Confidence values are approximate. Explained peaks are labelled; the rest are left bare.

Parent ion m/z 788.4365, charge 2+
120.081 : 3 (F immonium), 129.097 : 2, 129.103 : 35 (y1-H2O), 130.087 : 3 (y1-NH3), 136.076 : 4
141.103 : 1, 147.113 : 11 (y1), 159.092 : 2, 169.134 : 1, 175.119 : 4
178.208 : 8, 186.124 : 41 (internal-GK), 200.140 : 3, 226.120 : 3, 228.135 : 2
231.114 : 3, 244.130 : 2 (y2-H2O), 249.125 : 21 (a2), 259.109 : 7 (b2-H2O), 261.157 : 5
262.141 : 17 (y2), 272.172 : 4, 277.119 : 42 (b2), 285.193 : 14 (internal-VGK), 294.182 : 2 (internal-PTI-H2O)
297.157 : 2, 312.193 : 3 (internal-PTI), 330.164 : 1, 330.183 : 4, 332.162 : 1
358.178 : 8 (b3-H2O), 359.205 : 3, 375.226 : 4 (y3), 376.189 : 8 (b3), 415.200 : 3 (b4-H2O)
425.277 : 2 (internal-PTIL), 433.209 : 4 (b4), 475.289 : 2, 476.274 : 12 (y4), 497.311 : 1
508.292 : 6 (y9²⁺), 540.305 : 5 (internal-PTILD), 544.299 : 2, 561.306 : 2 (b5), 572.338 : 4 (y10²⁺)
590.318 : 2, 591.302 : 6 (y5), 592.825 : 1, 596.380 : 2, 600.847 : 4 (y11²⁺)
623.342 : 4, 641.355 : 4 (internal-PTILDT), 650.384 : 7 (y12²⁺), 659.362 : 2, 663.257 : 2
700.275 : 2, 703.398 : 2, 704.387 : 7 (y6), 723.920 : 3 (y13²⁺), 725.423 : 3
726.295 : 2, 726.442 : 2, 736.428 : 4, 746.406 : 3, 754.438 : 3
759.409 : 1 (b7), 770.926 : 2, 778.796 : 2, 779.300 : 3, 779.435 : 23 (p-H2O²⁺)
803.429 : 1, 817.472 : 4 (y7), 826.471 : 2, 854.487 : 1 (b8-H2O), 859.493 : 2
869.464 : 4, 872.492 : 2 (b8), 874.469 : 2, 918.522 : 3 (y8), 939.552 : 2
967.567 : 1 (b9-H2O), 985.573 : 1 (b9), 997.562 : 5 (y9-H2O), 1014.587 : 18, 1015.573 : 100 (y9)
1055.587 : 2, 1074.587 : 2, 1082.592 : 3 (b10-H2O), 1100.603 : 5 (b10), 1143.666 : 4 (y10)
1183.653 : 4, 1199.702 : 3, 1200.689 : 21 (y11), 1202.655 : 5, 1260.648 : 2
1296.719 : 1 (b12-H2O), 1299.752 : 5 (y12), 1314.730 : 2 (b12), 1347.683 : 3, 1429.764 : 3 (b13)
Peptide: EFVGKPTILDTIN(deam)K (99%)
Modifications: deamidation on N13
Calculated monoisotopic mass: 1574.8556 Da
Bonds covered: 13 of 13
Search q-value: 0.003
Protein match: Histone-lysine N-methyltransferase SETD5 (SETD5, Q9C0A6)
Neutral mass: 1574.858 Da
Residues whose order the peaks leave open: none

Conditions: Species sampled: Homo sapiens. The proteins had been digested by trypsin. Spectra were acquired by HCD fragmentation; the instrument was Orbitrap Fusion Lumos.